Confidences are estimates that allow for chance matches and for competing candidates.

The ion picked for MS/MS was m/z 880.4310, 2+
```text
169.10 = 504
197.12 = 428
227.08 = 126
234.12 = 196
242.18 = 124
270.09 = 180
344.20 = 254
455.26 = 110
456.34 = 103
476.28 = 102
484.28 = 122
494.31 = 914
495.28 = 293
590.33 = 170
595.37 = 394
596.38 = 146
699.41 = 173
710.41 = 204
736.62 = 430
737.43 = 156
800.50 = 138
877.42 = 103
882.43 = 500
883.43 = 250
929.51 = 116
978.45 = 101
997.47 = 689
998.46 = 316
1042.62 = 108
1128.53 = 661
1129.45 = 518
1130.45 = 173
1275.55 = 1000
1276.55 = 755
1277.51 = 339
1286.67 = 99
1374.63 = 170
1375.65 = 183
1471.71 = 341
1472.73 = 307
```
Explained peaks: 699.41 = y6, 800.50 = y7 +T, 929.51 = y8 +E, 1042.62 = y9 +L, 1286.67 = y11 +DE, 242.18 = b2 +IQ, 455.26 = y4-18
Candidate: IQMTDELETPEQVAR (0.90)
Modifications: none; Molecular formula: C73H122N20O28S; Theoretical neutral mass: 1758.8458 Da; Share of listed intensity explained: 7%; Bonds covered: 6 of 14; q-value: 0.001; Precursor neutral mass: 1758.847 Da; Stretches of unproven order: I1-Q2, M3-T4, D5-E6, P10-R15

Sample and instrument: Recorded for this sample: organism: enrichment culture (Acetobacterium wieringae and Comamonas sp.); material: cells; medium: H2/bicarbonate minimal medium; treatment: isoprene; time: 10 days. The protein sample was treated with trypsin for digestion. Recorded with HCD fragmentation (instrument: Orbitrap Fusion Lumos). Fragments were measured at unit resolution, so match them within 0.5 m/z.